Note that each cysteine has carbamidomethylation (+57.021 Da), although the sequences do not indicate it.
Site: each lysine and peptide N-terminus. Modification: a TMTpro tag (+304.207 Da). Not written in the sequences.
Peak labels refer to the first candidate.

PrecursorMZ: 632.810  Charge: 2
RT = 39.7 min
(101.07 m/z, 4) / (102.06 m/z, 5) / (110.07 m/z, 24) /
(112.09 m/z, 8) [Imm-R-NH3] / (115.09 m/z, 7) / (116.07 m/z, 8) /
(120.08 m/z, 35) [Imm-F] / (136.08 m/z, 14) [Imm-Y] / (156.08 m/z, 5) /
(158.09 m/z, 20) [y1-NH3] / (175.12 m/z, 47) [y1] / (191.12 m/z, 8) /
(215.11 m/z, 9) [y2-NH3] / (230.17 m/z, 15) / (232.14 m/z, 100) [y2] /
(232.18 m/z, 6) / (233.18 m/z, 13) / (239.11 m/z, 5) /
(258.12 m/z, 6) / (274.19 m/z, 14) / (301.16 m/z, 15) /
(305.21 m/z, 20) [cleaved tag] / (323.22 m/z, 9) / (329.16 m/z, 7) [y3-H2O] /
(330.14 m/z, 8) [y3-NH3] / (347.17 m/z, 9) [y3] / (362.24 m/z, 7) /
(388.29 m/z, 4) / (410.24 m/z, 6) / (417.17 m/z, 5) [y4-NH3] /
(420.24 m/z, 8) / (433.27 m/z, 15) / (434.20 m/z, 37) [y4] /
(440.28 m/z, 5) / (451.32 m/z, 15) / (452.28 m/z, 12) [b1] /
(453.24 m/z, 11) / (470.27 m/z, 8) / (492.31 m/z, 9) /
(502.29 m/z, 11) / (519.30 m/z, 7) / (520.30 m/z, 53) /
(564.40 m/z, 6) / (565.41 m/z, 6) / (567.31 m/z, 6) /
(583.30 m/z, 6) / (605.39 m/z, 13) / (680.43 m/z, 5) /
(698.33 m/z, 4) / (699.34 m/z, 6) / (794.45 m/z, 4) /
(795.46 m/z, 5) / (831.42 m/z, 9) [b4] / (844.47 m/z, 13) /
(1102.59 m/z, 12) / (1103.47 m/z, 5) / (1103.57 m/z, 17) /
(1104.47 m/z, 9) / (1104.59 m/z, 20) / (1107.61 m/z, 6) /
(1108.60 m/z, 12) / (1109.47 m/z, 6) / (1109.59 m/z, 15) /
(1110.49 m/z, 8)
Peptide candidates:
1. FYTDSN(deam)GR: 0.99
Mods: deamidation on N6
Calculated monoisotopic mass: 1263.6056 Da
Cleavages seen: 5 of 7
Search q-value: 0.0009
Residues the ladder does not order: Y2-D4

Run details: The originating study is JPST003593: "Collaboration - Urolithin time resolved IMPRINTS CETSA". Sample species: Homo sapiens. Sample details: strain: HEK293; material: cells; fraction: 8. The proteins had been digested by trypsin. Instrument: Q Exactive, HCD.